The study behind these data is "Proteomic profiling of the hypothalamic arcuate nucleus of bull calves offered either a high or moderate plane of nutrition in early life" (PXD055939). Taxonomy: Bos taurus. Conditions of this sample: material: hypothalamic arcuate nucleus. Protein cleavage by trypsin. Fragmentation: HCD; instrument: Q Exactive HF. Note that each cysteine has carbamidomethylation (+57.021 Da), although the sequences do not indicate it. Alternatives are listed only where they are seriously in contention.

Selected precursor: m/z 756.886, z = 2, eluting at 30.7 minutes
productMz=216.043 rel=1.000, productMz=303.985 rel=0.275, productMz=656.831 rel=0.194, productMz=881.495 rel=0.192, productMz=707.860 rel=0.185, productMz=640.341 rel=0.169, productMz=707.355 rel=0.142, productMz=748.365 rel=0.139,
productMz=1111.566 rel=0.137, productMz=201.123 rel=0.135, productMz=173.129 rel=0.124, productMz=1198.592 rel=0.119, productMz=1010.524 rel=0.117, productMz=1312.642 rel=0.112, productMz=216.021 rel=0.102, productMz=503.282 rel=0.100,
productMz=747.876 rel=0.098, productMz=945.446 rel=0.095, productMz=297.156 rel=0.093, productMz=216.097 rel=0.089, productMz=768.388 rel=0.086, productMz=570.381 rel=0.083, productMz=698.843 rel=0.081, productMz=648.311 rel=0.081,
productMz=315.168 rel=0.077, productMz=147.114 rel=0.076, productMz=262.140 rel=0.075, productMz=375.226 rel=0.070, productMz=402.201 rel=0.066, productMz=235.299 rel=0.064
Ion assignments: 147.114 is y1 +K, 262.140 is y2 +D, 375.226 is y3 +L, 503.282 is y4 +Q, 640.341 is y5 +H, 768.388 is y6 +Q, 881.495 is y7 +L, 1010.524 is y8 +E, 1111.566 is y9 +T, 1198.592 is y10 +S, 1312.642 is y11 +N, 656.831 is y11(2+), 707.355 is y12(2+) +T, 201.123 is b2 +VT, 315.168 is b3 +N, 402.201 is b4 +S, 648.311 is y11-NH3(2+), 698.843 is y12-NH3(2+), 297.156 is b3-H2O, 173.129 is a2, 747.876 is parent-H2O(2+), 748.365 is parent-NH3(2+), 216.097 is int TN, 707.860 is y12(2+)+i
Top hit: VTNSTELQHQLDK
Confidence: very strong, 99%
Formula: C63H105N19O24; Theoretical neutral mass: 1511.7580 Da; Share of listed intensity explained: 63%; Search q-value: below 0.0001; Organism: Bos taurus; Precursor neutral mass: 1511.757 Da